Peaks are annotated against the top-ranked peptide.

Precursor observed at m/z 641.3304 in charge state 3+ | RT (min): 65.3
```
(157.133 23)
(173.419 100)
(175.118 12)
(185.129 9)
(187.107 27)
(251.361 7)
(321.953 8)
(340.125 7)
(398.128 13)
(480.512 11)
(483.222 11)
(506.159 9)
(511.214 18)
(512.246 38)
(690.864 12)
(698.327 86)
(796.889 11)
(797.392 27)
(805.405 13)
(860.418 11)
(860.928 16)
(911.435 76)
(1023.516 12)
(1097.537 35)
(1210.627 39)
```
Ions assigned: y1 +R at 175.118; y4 +SYS at 512.246; y5 +W at 698.327; y6 +V at 797.392; y7 +N at 911.435; y8 +K(+58.01) at 1097.537; y9 +L at 1210.627; y11++ +GL at 690.864; y13++ +ND at 805.405; b2 +LA at 185.129; y13-NH3++ at 796.889; y14-H2O++ at 860.418; y14-NH3++ at 860.928; a2 at 157.133
Match: LAQNDGLLK(+58.01)NVWSYSR 75%; alternatively something unlisted 25%
Observed mass: 1920.969 Da

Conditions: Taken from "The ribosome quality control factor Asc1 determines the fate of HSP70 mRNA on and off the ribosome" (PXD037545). Sample organism: Saccharomyces cerevisiae. Conditions of this sample: strain: BY4741; material: cell lysate; genotype: Asc1-3xFLAG tagged; treatment: heat shock 42°C; time: 1 h; medium: YPD; extract: anti-FLAG immunoprecipitation. The proteins were cleaved with trypsin. The instrument in this experiment was Orbitrap Fusion.